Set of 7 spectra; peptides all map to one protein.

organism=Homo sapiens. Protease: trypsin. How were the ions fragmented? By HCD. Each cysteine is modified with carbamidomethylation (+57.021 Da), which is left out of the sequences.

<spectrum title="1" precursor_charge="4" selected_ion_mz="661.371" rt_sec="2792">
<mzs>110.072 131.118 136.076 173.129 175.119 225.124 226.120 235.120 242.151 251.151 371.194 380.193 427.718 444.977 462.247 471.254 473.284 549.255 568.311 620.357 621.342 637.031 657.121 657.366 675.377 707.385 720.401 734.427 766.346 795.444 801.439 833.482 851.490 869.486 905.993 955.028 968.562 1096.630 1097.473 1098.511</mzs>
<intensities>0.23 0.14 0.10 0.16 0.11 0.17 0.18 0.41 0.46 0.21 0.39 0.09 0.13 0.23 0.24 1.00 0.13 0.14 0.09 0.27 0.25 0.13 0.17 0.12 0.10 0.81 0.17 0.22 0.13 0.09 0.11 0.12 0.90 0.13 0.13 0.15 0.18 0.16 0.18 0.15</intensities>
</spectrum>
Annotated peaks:
y8 2+	471.254
b15 2+	851.490
y6	707.385
b2	242.151
internal-PH	235.120
b3	371.194
y5	620.357
b5	621.342
y8-H2O 2+	462.247
imm. H	110.072
b6	734.427
internal-LH	251.151
y19 3+	720.401
b2-NH3	225.124
precursor-NH3 4+	657.121
y17 2+	955.028
y4	473.284
precursor-NH3 4+ 13C	657.366
b7	833.482
y1	175.119
internal-ELH	380.193
Top candidate: LQELHIVGAQLRTIEPHSFQGLR [99%]

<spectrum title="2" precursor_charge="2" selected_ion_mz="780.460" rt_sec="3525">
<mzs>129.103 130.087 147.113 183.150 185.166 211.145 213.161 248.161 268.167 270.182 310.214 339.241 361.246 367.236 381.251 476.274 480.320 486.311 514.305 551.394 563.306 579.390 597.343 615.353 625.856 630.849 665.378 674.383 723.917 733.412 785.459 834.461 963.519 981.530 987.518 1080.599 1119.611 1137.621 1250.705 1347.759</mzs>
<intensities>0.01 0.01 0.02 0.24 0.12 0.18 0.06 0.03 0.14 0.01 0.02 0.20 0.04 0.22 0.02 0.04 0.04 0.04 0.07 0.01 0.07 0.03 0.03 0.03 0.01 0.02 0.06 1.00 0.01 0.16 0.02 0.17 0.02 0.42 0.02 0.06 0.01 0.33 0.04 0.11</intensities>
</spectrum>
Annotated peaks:
y13 2+	674.383
y9	981.530
y11	1137.621
internal-PL-CO	183.150
internal-VPLG	367.236
internal-PL	211.145
y8	834.461
y7	733.412
internal-PLG	268.167
a2	185.166
y13	1347.759
internal-PLGVF	514.305
y5	563.306
y13-H2O 2+	665.378
y10	1080.599
b2	213.161
y3	361.246
b5	480.320
y12	1250.705
y4	476.274
b6	579.390
y2	248.161
internal-PLGVFT	615.353
b3	310.214
y1	147.113
y9-H2O	963.519
y11-H2O	1119.611
y14 2+	723.917
y1-H2O	129.103
y1-NH3	130.087
y12 2+	625.856
internal-LGV	270.182
a6	551.394
Top candidate: LVPLGVFTGLSN(deam)LTK [99%]

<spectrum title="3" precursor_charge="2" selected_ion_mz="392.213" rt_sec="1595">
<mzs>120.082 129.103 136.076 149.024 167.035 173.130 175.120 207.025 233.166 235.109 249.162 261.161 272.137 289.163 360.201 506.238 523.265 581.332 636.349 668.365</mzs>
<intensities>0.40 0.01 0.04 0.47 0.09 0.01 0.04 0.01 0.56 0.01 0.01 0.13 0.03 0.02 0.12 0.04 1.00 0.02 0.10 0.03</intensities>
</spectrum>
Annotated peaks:
y4	523.265
a2	233.166
imm. F	120.082
b2	261.161
y3	360.201
y5	636.349
y1	175.120
imm. Y	136.076
y4-NH3	506.238
y2-NH3	272.137
y2	289.163
internal-YA	235.109
Top candidate: FLYANR [99%]

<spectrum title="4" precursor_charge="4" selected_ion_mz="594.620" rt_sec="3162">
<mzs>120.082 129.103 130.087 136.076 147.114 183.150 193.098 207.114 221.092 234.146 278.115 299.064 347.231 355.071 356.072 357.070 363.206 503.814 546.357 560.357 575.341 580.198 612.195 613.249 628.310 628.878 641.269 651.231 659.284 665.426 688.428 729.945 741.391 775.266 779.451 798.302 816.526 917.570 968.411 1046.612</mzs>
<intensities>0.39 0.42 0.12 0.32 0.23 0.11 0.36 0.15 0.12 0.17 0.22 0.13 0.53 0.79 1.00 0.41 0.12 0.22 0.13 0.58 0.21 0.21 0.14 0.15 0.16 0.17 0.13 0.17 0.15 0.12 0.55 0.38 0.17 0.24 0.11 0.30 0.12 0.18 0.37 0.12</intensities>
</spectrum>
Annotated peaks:
b10 2+	560.357
y6	688.428
y3	347.231
y1-H2O	129.103
b13 2+	729.945
y1	147.114
b9 2+	503.814
y5	575.341
y8	917.570
y2	234.146
y11 2+	628.878
y7	816.526
y9	1046.612
y1-NH3	130.087
b12 2+	665.426
Top candidate: RRLIAIPEGIPIETKILDLSK [99%]

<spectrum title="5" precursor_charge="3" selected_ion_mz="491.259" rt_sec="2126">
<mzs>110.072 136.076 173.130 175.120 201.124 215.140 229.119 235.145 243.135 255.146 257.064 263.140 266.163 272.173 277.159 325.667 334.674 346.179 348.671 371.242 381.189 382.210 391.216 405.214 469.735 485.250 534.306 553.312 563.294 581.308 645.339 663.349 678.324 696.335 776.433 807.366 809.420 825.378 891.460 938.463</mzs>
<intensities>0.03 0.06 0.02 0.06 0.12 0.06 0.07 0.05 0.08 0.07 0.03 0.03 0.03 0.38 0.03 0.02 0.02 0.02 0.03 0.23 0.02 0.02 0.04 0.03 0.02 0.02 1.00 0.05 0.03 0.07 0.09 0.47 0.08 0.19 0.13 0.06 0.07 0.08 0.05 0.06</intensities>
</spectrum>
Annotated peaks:
y4	534.306
y5	663.349
y2	272.173
y3	371.242
b6	696.335
y6	776.433
internal-SI	201.124
y5-H2O	645.339
b6-H2O	678.324
internal-LE	243.135
internal-ID	229.119
b5	581.308
b7	809.420
y2-NH3	255.146
internal-LE-CO	215.140
y1	175.120
b8	938.463
imm. Y	136.076
internal-YV-CO	235.145
y7	891.460
a5	553.312
imm. H	110.072
b6 2+	348.671
b7 2+	405.214
b5-H2O	563.294
b2	266.163
internal-YV	263.140
b8 2+	469.735
b3	381.189
internal-SI-CO	173.130
Top candidate: HKN(deam)SIDLEYVPR [99%]

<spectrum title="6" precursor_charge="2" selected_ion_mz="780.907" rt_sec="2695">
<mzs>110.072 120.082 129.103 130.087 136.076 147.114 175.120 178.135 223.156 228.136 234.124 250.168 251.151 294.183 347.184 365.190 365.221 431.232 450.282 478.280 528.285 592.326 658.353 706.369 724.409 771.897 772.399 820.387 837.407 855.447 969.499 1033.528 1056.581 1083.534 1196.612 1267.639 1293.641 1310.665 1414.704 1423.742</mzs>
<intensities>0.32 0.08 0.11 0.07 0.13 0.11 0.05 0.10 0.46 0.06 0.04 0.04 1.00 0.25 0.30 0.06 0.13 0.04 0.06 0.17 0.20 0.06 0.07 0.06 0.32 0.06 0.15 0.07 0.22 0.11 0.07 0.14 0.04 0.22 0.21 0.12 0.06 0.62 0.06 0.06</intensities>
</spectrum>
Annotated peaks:
b2	251.151
y11	1310.665
a2	223.156
imm. H	110.072
y6	724.409
b3-H2O	347.184
y2	294.183
y9	1083.534
b7	837.407
y10	1196.612
y4	528.285
b4	478.280
precursor-NH3 2+	772.399
b9	1033.528
imm. Y	136.076
y3	365.221
b11	1267.639
y1	147.114
y7	855.447
y1-H2O	129.103
imm. F	120.082
y8	969.499
y1-NH3	130.087
b7-NH3	820.387
precursor-H2O 2+	771.897
internal-LN	228.136
y12	1423.742
b12	1414.704
b3	365.190
b5	592.326
b6	706.369
a4	450.282
y11-NH3	1293.641
internal-PVYA	431.232
Top candidate: HLNINNMPVYAFK [99%]

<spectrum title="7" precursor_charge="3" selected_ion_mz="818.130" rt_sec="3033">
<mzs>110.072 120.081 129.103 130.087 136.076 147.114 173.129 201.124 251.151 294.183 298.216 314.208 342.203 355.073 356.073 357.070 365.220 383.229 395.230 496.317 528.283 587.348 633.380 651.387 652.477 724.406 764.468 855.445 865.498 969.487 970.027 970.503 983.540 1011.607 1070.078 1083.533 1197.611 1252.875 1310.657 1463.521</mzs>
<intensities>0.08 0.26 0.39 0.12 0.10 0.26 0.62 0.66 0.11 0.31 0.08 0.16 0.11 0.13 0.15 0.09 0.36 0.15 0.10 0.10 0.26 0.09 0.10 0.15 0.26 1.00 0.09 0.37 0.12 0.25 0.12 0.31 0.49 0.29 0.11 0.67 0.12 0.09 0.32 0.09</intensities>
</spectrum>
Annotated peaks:
y6	724.406
y9	1083.533
b2	201.124
a2	173.129
y1-H2O	129.103
y7	855.445
y3	365.220
y11	1310.657
y2	294.183
b9-H2O	1011.607
imm. F	120.081
y4	528.283
y1	147.114
y8	969.487
b3	314.208
b4-H2O	383.229
b6	651.387
y16 2+	970.027
y1-NH3	130.087
y18 2+	1070.078
internal-LH	251.151
b5-H2O	496.317
b6-H2O	633.380
imm. Y	136.076
b7	764.468
imm. H	110.072
Top candidate: SLISLHLKHLNINNMPVYAFK [99%]

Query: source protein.
Leucine-rich repeat and immunoglobulin-like domain-containing nogo receptor-interacting protein 2 (LINGO2, Q7L985).

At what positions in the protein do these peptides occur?
RRLIAIPEGIPIETKILDLSK (46-66), LVPLGVFTGLSNLTK (119-133), SLISLHLKHLNINNMPVYAFK (202-222), HLNINNMPVYAFK (210-222), LQELHIVGAQLRTIEPHSFQGLR (299-321), FLYANR (508-513), HKNSIDLEYVPR (573-584).

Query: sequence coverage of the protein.
That is 98 of 606 residues, so 16%.